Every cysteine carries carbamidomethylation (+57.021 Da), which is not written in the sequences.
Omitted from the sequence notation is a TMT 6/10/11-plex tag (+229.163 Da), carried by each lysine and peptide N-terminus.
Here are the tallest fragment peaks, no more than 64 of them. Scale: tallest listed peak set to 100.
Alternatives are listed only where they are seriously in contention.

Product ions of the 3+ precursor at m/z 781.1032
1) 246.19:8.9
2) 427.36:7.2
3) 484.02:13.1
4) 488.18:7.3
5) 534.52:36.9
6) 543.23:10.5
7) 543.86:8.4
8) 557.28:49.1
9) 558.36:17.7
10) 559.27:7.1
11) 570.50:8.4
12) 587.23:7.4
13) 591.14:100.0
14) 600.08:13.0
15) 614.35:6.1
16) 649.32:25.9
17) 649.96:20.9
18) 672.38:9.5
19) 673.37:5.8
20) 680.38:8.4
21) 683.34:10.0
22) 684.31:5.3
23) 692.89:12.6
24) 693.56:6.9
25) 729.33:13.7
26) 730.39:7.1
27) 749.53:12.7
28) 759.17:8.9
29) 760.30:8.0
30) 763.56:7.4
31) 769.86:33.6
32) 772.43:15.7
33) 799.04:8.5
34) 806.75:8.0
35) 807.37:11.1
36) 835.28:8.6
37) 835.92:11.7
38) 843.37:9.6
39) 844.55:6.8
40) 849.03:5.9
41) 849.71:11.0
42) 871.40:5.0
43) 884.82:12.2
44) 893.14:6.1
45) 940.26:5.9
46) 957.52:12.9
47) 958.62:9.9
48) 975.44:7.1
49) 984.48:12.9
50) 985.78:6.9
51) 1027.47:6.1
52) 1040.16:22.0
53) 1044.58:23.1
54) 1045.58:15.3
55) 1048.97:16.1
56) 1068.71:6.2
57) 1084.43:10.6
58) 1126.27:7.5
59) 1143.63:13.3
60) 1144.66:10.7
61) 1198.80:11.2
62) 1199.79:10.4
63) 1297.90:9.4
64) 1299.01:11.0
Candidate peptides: {"TAPAISTITIVSNNGDPTLAR": "99%"}
Mods: only the fixed ones | Elemental formula: C98[13C]4H174N27[15N]O34 | Monoisotopic mass: 2340.2852 Da | Precursor error: +1.1 ppm | Explained intensity: 51% | Bonds covered: 11 of 20 | Protein match: Outer membrane protein (PAPYR_5865, A0ABQ8UGU1) | Protein positions: 5799-5819 | Species: Paratrimastix pyriformis | Neutral mass: 2340.288 Da | Residues the ladder does not order: T1-A4, S6-I10, P17-L19
Peak assignments: y2 +AR (246.19); y5 +PTL (557.28); y6 +D (672.38); y7 +G (729.33); y8 +N (843.37); y9 +N (957.52); y10 +S (1044.58); y11 +V (1143.63); b4 (570.50); b5 +I (683.34); b10 (1198.80); b10^2 (600.08); b11 +V (1297.90); b11^2 (649.32); b12^2 +S (692.89); b16^2 (893.14); b20^2 (1084.43); y10-NH3 (1027.47); b10-H2O^2 (591.14); y5 iso1 (558.36); b5 iso1 (684.31); y7 iso1 (730.39); y9 iso1 (958.62); y10 iso1 (1045.58); y11 iso1 (1144.66); b10 iso1 (1199.79)

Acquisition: Sample organism: Paratrimastix pyriformis. Experimental condition: material: cells; tmt channels: differential centrifugation subcellular fractions (LOPIT). Peptides were produced with trypsin as the protease. The instrument was Orbitrap Fusion, and the fragmentation method was CID. Fragment masses are of low resolution, good to about 0.5 m/z.